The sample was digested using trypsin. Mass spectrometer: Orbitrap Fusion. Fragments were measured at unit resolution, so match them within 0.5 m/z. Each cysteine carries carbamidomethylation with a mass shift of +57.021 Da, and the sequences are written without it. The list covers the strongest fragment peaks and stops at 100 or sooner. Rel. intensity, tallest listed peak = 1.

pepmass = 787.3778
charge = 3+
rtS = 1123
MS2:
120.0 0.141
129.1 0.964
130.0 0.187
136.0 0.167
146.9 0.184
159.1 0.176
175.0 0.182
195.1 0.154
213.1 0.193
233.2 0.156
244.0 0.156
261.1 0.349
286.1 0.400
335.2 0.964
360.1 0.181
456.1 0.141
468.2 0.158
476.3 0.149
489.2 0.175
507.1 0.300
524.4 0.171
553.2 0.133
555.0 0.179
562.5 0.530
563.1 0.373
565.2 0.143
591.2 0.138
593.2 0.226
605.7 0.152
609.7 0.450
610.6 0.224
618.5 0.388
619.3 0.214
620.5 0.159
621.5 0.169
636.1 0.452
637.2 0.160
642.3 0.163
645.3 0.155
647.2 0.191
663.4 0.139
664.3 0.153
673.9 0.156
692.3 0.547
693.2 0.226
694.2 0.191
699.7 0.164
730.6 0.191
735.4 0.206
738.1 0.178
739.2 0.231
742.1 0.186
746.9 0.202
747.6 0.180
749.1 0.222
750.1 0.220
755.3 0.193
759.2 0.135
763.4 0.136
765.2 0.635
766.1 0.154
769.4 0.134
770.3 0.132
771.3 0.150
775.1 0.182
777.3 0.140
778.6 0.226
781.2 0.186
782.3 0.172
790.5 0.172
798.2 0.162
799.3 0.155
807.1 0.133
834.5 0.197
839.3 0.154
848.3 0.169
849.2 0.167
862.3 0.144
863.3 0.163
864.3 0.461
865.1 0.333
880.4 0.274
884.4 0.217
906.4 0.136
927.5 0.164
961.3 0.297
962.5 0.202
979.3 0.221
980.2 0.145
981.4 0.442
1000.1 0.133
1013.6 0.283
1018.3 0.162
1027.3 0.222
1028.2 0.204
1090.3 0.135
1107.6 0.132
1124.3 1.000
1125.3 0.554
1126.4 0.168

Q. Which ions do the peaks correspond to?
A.
175.0	y1
335.2	y2
507.1	y4
636.1	y5
765.2	y6
864.3	y7
1027.3	y8
1124.3	y9
884.4	y15^2+
981.4	y17^2+
286.1	b3
456.1	b5
593.2	b6
692.3	b7
880.4	b9
979.3	b10
1107.6	b11
749.1	b14^2+
927.5	b17^2+
1013.6	b19^2+
489.2	y4-18
609.7	b12-18^2+
136.0	imm. Y
637.2	y5 13C
693.2	b7 13C
766.1	y6 13C
980.2	b10 13C
1125.3	y9 13C

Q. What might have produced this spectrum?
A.
1. IGDLGHVTSVKEPYVEEGDCR, high, 99%

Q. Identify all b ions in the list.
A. b3, b5, b6, b7, b9, b10, b11, b14, b17 and b19.

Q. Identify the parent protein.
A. Wee1-like protein kinase (Wee1, P54350, Drosophila melanogaster), residues 410 to 430.

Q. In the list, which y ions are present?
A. y1, y2, y4, y5, y6, y7, y8, y9, y15 and y17.

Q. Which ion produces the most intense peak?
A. m/z 1124.3 is y9: the last 9 residues (PYVEEGDCR), charge 1+.